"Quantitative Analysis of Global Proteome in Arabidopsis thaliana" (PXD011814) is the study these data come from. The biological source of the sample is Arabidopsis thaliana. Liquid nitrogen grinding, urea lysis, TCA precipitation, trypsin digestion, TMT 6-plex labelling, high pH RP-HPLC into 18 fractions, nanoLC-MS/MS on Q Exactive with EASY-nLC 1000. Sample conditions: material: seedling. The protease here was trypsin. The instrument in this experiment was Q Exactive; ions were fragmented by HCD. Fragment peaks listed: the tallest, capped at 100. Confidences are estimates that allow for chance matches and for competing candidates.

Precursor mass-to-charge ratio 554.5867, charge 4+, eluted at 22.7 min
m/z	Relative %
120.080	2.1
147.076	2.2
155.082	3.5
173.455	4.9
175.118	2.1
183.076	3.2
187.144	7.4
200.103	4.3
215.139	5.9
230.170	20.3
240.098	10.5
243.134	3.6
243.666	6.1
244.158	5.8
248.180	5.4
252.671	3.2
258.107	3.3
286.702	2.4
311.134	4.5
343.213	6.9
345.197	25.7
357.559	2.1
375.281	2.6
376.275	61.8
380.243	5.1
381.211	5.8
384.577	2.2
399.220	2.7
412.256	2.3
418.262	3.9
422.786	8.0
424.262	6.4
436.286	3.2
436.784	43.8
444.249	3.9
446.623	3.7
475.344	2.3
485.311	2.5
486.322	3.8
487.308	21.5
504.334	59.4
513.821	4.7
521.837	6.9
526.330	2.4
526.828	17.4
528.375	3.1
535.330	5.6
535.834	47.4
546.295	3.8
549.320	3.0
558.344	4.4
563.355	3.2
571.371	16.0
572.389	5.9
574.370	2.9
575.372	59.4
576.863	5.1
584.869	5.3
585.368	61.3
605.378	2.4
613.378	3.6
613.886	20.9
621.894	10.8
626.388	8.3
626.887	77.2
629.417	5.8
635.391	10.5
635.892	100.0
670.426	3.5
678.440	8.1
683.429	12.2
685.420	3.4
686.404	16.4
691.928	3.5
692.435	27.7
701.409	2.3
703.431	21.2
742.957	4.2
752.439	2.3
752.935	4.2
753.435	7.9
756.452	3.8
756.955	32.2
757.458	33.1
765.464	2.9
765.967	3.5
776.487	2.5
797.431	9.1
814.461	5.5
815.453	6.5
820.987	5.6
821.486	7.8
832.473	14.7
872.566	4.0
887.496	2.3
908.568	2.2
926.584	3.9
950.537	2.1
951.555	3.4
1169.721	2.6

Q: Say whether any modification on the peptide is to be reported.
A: Yes, the peptide carries a TMT 6/10/11-plex tag on the N-terminus, deamidation on N1, a TMT 6/10/11-plex tag on K3 and a TMT 6/10/11-plex tag on K14.

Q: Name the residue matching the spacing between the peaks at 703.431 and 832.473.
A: The two peaks differ by 129.042; this matches glutamate (E), residue mass 129.043.

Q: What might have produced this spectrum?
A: {"[+229.1629]-N[+0.9840]GK[+229.1629]IPTVTIEQAQK[+229.1629]": "99%"}

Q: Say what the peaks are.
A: 187.14 -> int. TI-CO | 200.10 -> int. QA | 215.14 -> int. TI | 230.17 -> intact tag | 240.10 -> int. EQ-H2O | 243.13 -> int. IE | 244.16 -> y2-NH3++ | 252.67 -> y2++ | 258.11 -> int. EQ | 345.20 -> b1 | 376.28 -> y1 | 380.24 -> b3++ | 436.78 -> b4++ | 485.31 -> b5++ | 486.32 -> y2-H2O | 487.31 -> y2-NH3 | 504.33 -> y2 | 526.83 -> b6-H2O++ | 528.38 -> int. GK[+229.1629]I | 535.83 -> b6++ | 558.34 -> y3-NH3 | 575.37 -> y3 | 585.37 -> b7++ | 605.38 -> y12+++ | 626.89 -> b8-H2O++ | 635.89 -> b8++ | 683.43 -> b9-H2O++ | 685.42 -> y4-H2O | 686.40 -> y4-NH3 | 692.44 -> b9++ | 703.43 -> y4 | 756.96 -> b10++ | 757.46 -> b10++ 13C | 814.46 -> y5-H2O | 815.45 -> y5-NH3 | 820.99 -> b11++ | 821.49 -> b11++ 13C | 832.47 -> y5 | 872.57 -> b4 | 1169.72 -> b7

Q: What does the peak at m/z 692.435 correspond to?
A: Ion b9++ is the peak at m/z 692.435: the first 9 residues (NGKIPTVTI), charge 2+.

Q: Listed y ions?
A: y1, y2, y3, y4, y5 and y12.

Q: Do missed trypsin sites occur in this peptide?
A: 1 found, after K3.

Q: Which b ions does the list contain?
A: b1, b3, b4, b5, b6, b7, b8, b9, b10 and b11.